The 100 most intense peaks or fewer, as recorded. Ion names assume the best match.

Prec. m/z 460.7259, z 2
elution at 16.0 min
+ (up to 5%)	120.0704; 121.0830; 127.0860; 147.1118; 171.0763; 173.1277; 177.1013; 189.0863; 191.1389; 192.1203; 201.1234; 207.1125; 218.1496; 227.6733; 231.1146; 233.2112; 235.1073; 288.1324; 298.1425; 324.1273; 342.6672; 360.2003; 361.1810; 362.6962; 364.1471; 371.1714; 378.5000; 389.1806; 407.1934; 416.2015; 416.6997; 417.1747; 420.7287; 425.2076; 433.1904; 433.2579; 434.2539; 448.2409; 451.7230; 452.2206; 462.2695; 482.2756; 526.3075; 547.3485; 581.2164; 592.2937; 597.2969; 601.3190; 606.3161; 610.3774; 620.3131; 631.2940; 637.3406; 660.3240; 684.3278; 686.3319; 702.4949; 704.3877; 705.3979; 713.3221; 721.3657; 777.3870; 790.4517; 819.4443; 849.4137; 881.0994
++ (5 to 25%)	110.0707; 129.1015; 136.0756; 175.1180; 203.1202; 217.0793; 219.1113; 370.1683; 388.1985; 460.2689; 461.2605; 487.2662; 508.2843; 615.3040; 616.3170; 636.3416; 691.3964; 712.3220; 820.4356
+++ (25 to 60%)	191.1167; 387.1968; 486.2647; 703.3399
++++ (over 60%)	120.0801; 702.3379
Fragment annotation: y1 (175.1180); y3 (387.1968); y4 (486.2647); y5 (615.3040); y6 (702.3379); y7 (849.4137); y7++ (425.2076); b2 (219.1113); y3-NH3 (370.1683); y5-H2O (597.2969); y6-H2O (684.3278); y6-H2O++ (342.6672); y7-H2O++ (416.2015); b3-H2O (288.1324); b4-H2O (417.1747); a2 (191.1167); prec-H2O++ (451.7230); internal SE-CO (189.0863); internal FS-CO (207.1125); internal SE (217.0793); internal FS (235.1073); internal FSE (364.1471); imm(F) (120.0801); imm(F) iso1 (121.0830); a2 iso1 (192.1203); y3-NH3 iso1 (371.1714); y3 iso1 (388.1985); y7-H2O++ iso1 (416.6997); prec-H2O++ iso1 (452.2206); y4 iso1 (487.2662); y6 iso1 (703.3399)
ID: AFSEVPDR
P(correct): 99%
PTMs: none | Chemical formula: C40H61N11O14 | Share of listed intensity explained: 66% | Protein: Transmembrane protein 119 (TMEM119, Q4V9L6) | Precursor neutral mass: 919.437 Da

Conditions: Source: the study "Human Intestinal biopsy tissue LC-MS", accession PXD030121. Species: Homo sapiens. Recorded for this sample: material: colon biopsy tissue; clinical group: severe ulcerative colitis; treatment: none (no infliximab history). The protein sample was treated with trypsin for digestion. Measured on Orbitrap Exploris 480 (HCD).